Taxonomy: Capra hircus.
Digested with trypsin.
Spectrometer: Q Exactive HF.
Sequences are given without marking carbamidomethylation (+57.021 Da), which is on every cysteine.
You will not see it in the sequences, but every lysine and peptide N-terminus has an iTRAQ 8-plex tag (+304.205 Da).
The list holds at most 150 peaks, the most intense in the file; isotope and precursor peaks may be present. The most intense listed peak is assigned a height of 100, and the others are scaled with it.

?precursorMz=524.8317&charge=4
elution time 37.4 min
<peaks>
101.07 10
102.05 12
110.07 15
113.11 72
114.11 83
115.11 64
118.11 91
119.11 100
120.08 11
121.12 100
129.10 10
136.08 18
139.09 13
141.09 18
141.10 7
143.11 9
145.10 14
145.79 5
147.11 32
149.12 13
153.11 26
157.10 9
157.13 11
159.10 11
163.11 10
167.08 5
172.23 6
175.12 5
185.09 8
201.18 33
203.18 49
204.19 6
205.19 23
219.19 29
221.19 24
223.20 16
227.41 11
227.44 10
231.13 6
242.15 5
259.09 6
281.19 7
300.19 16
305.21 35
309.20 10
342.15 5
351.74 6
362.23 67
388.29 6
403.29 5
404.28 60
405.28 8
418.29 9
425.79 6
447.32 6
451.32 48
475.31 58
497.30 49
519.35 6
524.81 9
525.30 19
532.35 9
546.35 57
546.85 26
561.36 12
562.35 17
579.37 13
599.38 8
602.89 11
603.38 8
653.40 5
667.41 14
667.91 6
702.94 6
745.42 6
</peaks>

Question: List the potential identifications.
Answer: VAPSKLEALQK
Estimated confidence: firm, 99%

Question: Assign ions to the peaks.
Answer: 101.07 (immonium Q), 102.05 (immonium E), 113.11 (reporter), 114.11 (reporter), 115.11 (reporter), 118.11 (reporter), 119.11 (reporter), 121.12 (reporter), 404.28 (b1), 405.28 (b1 iso1), 447.32 (a2), 451.32 (y1), 475.31 (b2), 546.35 (b5 2+), 546.85 (b5 2+ iso1), 562.35 (y2-NH3), 579.37 (y2), 602.89 (b6 2+), 667.41 (b7 2+), 667.91 (b7 2+ iso1), 702.94 (b8 2+)

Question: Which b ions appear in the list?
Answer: b1, b2, b5, b6, b7 and b8.

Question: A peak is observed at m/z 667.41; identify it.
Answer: The ion at m/z 667.41 is b7 2+, corresponding to the first 7 residues (VAPSKLE), charge 2+.